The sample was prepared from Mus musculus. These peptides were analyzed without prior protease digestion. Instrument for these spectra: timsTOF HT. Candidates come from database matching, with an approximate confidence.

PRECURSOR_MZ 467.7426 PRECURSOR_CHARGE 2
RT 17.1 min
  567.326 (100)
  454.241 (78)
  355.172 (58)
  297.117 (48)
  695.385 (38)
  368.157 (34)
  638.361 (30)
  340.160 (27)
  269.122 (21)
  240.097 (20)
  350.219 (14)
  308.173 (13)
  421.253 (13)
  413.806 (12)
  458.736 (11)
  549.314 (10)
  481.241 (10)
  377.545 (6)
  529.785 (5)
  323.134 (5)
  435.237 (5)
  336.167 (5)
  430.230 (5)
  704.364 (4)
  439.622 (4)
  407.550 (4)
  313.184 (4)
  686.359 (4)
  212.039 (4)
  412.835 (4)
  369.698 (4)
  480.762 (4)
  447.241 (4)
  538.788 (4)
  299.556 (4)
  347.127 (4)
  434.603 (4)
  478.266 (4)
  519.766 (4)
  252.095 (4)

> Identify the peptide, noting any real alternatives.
{"[Gln->pyro-Glu]-QGAGALVHAQ": "almost certain, 99%"}

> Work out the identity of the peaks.
  240.097 b3
  297.117 b4
  308.173 int. VHA
  340.160 a5
  350.219 int. LVH
  355.172 y3
  368.157 b5
  421.253 int. ALVH
  454.241 y4
  458.736 precursor-H2O++
  481.241 b6
  567.326 y5
  638.361 y6
  695.385 y7

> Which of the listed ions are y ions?
y3, y4, y5, y6 and y7.

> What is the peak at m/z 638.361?
Ion: y6. m/z: 638.361. Corresponds to the last 6 residues (ALVHAQ), charge 1+.